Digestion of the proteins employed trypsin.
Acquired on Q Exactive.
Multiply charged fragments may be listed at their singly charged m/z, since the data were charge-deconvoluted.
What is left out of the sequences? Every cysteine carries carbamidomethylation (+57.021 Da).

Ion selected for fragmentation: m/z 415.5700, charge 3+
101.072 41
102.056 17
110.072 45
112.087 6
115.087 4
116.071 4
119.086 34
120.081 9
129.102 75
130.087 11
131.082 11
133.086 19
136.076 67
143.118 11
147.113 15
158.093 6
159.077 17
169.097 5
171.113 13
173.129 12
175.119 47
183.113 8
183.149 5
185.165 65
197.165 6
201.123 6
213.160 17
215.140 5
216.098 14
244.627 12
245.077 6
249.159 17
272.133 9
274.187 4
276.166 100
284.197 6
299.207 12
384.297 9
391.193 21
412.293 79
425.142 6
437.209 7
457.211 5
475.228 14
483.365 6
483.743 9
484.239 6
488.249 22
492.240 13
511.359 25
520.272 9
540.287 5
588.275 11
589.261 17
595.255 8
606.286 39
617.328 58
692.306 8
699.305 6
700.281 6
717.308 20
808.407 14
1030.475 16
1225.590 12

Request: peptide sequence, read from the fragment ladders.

The precursor m/z of 415.5700 at charge 3+ translates to a neutral mass of 1243.688 Da.

y ladder (C-terminus first), start = water + proton (19.018):
y1 175.119: +156.101 = R
y2 276.166: +101.047 = T
y3 391.193: +115.027 = D
y4 492.240: +101.047 = T
y5 606.286: +114.046 = N
MH+ - last y ion: 638.41 = an open gap

b series, read from the N-terminus, beginning at a proton (1.007):
b? 299.207: +298.200 = an open gap
b? 412.293: +113.086 = L/I
b? 511.359: +99.066 = V

Between the cleavages of b 511.359 and y 606.286, by the precursor mass: 128.06 = Q

Sequence with mass gaps: [298.200]LVQNTDTR. Each L may be isoleucine.

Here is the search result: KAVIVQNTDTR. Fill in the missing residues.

298.200 Da is KAV, whose residues add up to 298.200.
Total: 1243.688 Da calculated, 1243.688 Da from the precursor.

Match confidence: 0.99
Annotated peaks:
175.119  y1
276.166  y2
391.193  y3
492.240  y4
606.286  y5
299.207  b3
412.293  b4
511.359  b5
158.093  y1-17
588.275  y5-18
589.261  y5-17
717.308  y6-17
183.113  b2-17
384.297  a4
483.365  a5
284.197  AVI internal
101.072  immonium Q
112.087  immonium R-17